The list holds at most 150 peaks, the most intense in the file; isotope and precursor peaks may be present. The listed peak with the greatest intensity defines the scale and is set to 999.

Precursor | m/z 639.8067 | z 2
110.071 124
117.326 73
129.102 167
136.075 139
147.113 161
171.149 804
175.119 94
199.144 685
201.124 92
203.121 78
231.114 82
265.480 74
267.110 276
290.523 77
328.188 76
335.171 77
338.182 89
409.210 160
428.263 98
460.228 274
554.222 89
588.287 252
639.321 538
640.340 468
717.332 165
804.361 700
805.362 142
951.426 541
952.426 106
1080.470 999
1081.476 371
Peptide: VVEFSEQNGGGR
Posterior probability: 0.99
Modifications: none
Formula: C53H83N17O20
Monoisotopic mass: 1277.6000 Da
Matched intensity: 65%
Protein's organism: Solanum lycopersicum
Measured neutral mass: 1277.599 Da
Order not shown by the fragments: N8-G11
What each peak is: 171.149 a2+; 175.119 y1+; 199.144 b2+; 328.188 b3+; 460.228 y5+; 588.287 y6+; 717.332 y7+; 804.361 y8+; 805.362 y8+ M+1; 951.426 y9+; 952.426 y9+ M+1; 1080.470 y10+; 1081.476 y10+ M+1

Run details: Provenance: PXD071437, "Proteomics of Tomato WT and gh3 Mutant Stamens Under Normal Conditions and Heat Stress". The sample analysed here came from Solanum lycopersicum. Sample conditions: strain: Micro-Tom; material: stamens from 10 mm floral buds. Digested with trypsin. Acquisition instrument: Q Exactive.